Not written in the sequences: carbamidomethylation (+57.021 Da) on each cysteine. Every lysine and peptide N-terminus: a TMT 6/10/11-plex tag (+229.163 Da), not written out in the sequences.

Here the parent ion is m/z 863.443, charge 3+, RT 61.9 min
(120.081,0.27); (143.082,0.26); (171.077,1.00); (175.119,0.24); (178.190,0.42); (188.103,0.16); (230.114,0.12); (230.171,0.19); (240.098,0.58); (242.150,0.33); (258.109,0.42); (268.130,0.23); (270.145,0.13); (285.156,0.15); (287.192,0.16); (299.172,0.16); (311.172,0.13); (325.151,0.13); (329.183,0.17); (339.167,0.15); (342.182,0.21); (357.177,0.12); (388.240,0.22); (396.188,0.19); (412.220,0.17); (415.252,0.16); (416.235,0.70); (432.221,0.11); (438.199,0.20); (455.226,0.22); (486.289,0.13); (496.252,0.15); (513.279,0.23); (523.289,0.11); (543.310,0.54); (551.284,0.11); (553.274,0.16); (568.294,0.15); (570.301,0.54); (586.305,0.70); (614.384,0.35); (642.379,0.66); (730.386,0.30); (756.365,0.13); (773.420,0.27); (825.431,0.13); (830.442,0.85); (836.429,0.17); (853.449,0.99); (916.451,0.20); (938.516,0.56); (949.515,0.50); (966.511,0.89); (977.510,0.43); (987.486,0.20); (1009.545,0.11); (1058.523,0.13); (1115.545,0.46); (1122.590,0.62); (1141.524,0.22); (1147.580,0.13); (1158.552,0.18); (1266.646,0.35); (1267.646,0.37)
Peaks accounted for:
853.449	y9
966.511	b8
416.235	b2
586.305	b4
1122.590	y12
240.098	internal P[Oxidation]GS-H2O
938.516	a8
570.301	y6
258.109	internal P[Oxidation]GS
1267.646	y14 isotope
1266.646	y14
175.119	y1
268.130	internal P[Oxidation]GP
513.279	y5
388.240	a2
438.199	internal P[Oxidation]GPP[Oxidation]G
230.171	intact tag
836.429	y9-NH3
287.192	b1
553.274	y6-NH3
339.167	internal PP[Oxidation]GA
568.294	b4-H2O
496.252	y5-NH3
325.151	internal GPP[Oxidation]G
270.145	internal P[Oxidation]GV
357.177	internal P[Oxidation]GSV
551.284	internal P[Oxidation]GPP[Oxidation]GL
1009.545	y11
Putative peptide: GEP[Oxidation]GPP[Oxidation]GLP[Oxidation]GSVGSP[Oxidation]GVP[Oxidation]GIGPP[Oxidation]GAR (0.35)
Observed mass: 2587.307 Da

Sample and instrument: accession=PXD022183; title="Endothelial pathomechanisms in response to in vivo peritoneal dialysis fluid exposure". Organism of origin: Homo sapiens. Digest: trypsin. Instrument: Q Exactive; fragmentation: HCD.